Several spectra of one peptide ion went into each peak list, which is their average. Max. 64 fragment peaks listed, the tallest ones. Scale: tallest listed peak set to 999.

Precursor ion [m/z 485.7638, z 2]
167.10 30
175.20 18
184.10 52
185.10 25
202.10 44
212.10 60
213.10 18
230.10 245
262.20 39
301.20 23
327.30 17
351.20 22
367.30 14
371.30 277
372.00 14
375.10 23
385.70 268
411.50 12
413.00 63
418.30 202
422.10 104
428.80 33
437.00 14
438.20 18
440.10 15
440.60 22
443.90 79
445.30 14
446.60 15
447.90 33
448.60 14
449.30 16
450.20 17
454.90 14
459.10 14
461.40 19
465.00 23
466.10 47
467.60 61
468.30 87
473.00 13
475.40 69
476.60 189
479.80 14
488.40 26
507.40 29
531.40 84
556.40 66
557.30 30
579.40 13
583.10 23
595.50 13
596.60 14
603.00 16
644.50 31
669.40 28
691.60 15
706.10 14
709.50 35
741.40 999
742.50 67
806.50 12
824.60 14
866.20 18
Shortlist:
- NDPGVLIDK (prob. 0.99)
Molecular formula: C42H71N11O15 | Calculated mass: 969.5131 Da | Intensity explained: 53% | Residues the ladder does not order: G4-V5, D8-K9
Identified fragments: y2 262.20, y3 375.10, y4 488.40, y6 644.50, y7 741.40, y7^2 371.30, y8^2 428.80, b2 230.10, b7 709.50, b2-H2O 212.10, b5-NH3 466.10, a2 202.10, precursor-H2O^2 476.60, y7+i 742.50

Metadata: The biological material was derived from Schizosaccharomyces pombe. Fragmentation | CID. The fragment scans are low resolution (about ±0.5 m/z).